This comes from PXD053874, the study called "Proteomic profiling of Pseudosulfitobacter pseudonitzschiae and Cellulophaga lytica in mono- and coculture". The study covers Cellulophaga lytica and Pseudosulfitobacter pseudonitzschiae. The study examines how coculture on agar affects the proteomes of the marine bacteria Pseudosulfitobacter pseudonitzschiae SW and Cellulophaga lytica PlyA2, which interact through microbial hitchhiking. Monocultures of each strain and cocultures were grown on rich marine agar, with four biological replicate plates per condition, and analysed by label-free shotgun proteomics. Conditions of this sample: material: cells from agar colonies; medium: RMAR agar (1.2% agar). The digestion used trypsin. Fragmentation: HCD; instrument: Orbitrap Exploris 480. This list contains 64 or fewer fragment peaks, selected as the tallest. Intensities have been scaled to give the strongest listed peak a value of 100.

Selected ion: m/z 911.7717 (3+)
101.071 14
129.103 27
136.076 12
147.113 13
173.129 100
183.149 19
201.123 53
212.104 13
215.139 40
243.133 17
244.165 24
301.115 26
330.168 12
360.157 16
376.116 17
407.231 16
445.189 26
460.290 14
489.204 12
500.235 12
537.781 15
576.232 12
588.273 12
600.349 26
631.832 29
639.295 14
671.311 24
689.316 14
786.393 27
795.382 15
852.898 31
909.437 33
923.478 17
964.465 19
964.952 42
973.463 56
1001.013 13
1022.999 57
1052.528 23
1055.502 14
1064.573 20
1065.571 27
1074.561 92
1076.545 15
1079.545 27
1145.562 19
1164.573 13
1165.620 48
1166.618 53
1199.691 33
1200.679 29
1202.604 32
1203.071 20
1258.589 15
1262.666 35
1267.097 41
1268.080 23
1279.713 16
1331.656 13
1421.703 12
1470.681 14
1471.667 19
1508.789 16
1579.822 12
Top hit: TVEDMLVQLDEEEQPEEMKAITR
Confidence: 99%
Mods: none
Molecular formula: C114H189N29O44S2
Share of listed intensity explained: 52%
Bonds covered: 13 of 22
Protein: Lipoprotein (Celly_2340, F0RGV5)
Protein's organism: Cellulophaga lytica
Observed mass: 2732.293 Da
Residues the ladder does not order: T1-V2, P15-K19, A20-R23
Peak labels:
101.071 14 immonium Q
129.103 27 n/a
136.076 12 n/a
147.113 13 n/a
173.129 100 a2
183.149 19 n/a
201.123 53 b2
212.104 13 n/a
215.139 40 int. IT
243.133 17 n/a
244.165 24 n/a
301.115 26 n/a
330.168 12 b3
360.157 16 int. DML
376.116 17 int. EDM
407.231 16 n/a
445.189 26 b4
460.290 14 y4
489.204 12 int. EDML
500.235 12 n/a
537.781 15 y9²⁺
576.232 12 b5
588.273 12 n/a
600.349 26 n/a
631.832 29 n/a
639.295 14 n/a
671.311 24 b6-H2O
689.316 14 b6
786.393 27 n/a
795.382 15 y13²⁺
852.898 31 y14²⁺
909.437 33 y15²⁺
923.478 17 n/a
964.465 19 y16-H2O²⁺
964.952 42 y16-NH3²⁺
973.463 56 y16²⁺
1001.013 13 n/a
1022.999 57 y17²⁺
1052.528 23 n/a
1055.502 14 n/a
1064.573 20 n/a
1065.571 27 n/a
1074.561 92 y9
1076.545 15 n/a
1079.545 27 y18²⁺
1145.562 19 n/a
1164.573 13 n/a
1165.620 48 n/a
1166.618 53 n/a
1199.691 33 n/a
1200.679 29 n/a
1202.604 32 y10
1203.071 20 n/a
1258.589 15 y21-NH3²⁺
1262.666 35 n/a
1267.097 41 y21²⁺
1268.080 23 n/a
1279.713 16 n/a
1331.656 13 y11
1421.703 12 n/a
1470.681 14 n/a
1471.667 19 n/a
1508.789 16 n/a
1579.822 12 n/a